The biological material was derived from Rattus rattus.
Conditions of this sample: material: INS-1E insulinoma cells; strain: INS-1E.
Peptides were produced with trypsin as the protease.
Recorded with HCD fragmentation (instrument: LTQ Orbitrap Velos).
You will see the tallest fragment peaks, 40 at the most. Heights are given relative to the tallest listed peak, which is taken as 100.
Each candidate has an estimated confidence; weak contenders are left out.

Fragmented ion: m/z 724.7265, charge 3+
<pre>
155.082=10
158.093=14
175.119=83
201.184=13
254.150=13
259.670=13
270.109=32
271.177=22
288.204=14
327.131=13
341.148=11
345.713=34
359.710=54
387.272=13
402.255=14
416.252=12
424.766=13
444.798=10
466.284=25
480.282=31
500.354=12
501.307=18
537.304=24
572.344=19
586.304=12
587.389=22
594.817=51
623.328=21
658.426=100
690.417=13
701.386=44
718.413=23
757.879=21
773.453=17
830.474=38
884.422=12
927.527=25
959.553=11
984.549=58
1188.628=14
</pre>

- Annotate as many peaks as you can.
  GP internal = 155.082; y1-NH3 = 158.093; y1 = 175.119; b2++ = 259.670; DGP internal = 270.109; y2-NH3 = 271.177; y2 = 288.204; DGPG internal = 327.131; PGDA internal = 341.148; b4++ = 359.710; y3 = 387.272; b5++ = 416.252; b6++ = 480.282; y4 = 500.354; b2-NH3 = 501.307; b7++ = 537.304; b3-NH3 = 572.344; b8-NH3++ = 586.304; y5 = 587.389; b8++ = 594.817; b9++ = 623.328; y6 = 658.426; a4 = 690.417; b4-NH3 = 701.386; b4 = 718.413; b12++ = 757.879; y7 = 773.453; y8 = 830.474; y9 = 927.527; b6 = 959.553; y10 = 984.549; b8 = 1188.628

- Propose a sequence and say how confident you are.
  [iTRAQ8plex]-GRAELQNDGPGDASLVLR
Confidence: 99%
Other candidates: none

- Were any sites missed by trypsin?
  The peptide has 1, after R2.

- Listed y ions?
  y1, y2, y3, y4, y5, y6, y7, y8, y9 and y10.

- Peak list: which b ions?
  b2, b4, b5, b6, b7, b8, b9 and b12.

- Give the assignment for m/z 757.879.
  At m/z 757.879 the ion is b12++, which denotes the first 12 residues (GRAELQNDGPGD), charge 2+.